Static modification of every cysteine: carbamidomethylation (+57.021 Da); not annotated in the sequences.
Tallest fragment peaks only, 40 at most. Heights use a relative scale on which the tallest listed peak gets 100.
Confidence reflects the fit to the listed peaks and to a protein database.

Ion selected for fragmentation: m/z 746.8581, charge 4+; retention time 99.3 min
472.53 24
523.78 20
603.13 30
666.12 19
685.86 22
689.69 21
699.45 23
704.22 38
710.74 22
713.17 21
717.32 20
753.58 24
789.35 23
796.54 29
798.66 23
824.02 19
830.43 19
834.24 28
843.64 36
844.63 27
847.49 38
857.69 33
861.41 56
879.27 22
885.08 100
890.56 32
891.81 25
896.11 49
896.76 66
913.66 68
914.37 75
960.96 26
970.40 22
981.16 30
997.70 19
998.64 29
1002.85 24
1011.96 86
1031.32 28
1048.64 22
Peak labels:
523.78 y10++
789.35 y7
830.43 y16++
861.41 b24+++
885.08 b16++
890.56 y8
913.66 b17++
960.96 b18-H2O++
970.40 b18++
998.64 b19++
Leading candidate: EHAKETEEAGDEVETLGLGVTQEQASAR
Est. probability: 90%
Elemental formula: C122H198N36O51; Error: +0.9 ppm; Matched intensity: 30%; Bond coverage: 8 of 27; Protein: Microtubule-associated protein (MAP2, F1MEW3); Observed mass: 2983.403 Da; Residues the ladder does not order: E1-E12, V13-L16, Q22-Q24, A25-R28

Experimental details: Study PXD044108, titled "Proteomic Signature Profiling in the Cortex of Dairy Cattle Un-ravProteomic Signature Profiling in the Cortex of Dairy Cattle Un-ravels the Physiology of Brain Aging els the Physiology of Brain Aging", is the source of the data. Sample species: Bos taurus. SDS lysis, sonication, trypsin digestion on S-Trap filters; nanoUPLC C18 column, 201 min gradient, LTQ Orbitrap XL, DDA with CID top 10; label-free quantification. Conditions of this sample: material: brain cortex; health: healthy; treatment: aged (16-24 years). The protein sample was treated with trypsin for digestion. The fragmentation method was CID. Fragment masses are of low resolution, good to about 0.5 m/z.